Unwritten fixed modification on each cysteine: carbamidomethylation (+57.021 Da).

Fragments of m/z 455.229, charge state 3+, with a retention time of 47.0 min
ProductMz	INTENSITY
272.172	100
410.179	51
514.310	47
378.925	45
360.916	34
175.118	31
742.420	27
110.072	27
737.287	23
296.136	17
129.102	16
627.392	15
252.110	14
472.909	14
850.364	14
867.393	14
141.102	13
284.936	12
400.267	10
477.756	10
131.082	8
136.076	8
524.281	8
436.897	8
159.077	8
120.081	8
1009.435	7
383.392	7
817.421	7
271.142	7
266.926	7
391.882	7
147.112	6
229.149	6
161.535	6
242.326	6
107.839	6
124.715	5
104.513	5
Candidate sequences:
1. SAHNPDDIK(gg)PR: 0.99
Modifications: a diglycine remnant of ubiquitin on K9 | Monoisotopic mass: 1362.6640 Da | Matched intensity: 59% | Cleavages seen: 8 of 10 | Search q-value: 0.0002 | Source protein: Protein CASC3 (CASC3, O15234) | Protein's organism: Homo sapiens | Neutral mass: 1362.665 Da
Peak annotations: y1 at 175.118, y2 at 272.172, y3 at 514.310, y4 at 627.392, y5 at 742.420, y7 2+ at 477.756, b2 at 159.077, b3 at 296.136, b4 at 410.179, b7 at 737.287, b8 at 850.364, a2 at 131.082, internal HN at 252.110, imm(H) at 110.072

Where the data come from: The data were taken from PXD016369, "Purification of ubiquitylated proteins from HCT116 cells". The sample derives from Homo sapiens. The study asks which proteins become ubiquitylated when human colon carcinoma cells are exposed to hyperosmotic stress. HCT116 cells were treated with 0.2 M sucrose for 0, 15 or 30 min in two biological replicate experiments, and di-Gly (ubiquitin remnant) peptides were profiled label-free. Recorded for this sample: strain: HCT116; material: cells; health: colon carcinoma; treatment: untreated; dose: 0 M; time: 0 min; extract: di-Gly peptide enrichment of TUBE-captured ubiquitylated proteins. Proteolysis was carried out with trypsin. Spectra from Q Exactive.